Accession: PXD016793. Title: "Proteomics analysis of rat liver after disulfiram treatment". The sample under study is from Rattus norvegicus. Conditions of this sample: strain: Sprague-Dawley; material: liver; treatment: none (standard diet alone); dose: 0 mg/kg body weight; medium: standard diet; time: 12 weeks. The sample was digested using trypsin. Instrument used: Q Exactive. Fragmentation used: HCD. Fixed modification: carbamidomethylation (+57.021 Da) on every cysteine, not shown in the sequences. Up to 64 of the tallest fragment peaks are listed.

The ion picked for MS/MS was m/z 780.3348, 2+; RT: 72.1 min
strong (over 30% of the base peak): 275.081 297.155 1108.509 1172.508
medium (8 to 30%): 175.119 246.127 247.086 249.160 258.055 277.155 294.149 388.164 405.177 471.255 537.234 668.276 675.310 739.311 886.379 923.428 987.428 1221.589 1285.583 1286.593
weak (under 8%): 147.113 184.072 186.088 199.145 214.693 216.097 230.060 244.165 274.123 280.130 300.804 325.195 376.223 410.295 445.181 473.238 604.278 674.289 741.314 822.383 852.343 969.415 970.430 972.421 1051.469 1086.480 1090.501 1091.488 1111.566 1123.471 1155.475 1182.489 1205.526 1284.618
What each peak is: y1 147.11, int. GQ 186.09, int. CI-CO 246.13, a2 247.09, b2-NH3 258.06, int. CI 274.12, b2 275.08, y2 294.15, b3 388.16, y3-H2O 405.18, y4-CH4SO 473.24, y4 537.23, y5-CH4SO 604.28, y5 668.28, b6 674.29, y6-CH4SO 675.31, y6 739.31, y7-CH4SO 822.38, y7 886.38, y8-CH4SO 923.43, y8-H2O 969.42, y8 987.43, y10-CH4SO 1108.51, y10-NH3 1155.48, y10 1172.51, y11-CH4SO 1221.59, y11 1285.58, y11 iso1 1286.59
Sequence: NCIGQTFAMNEM[Oxidation]K - confident
Mods: oxidation on M12
Chemical formula: C63H102N18O22S3
Precursor mass error: -1.8 ppm
Bond coverage: 9 of 12
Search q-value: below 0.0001
Measured neutral mass: 1558.655 Da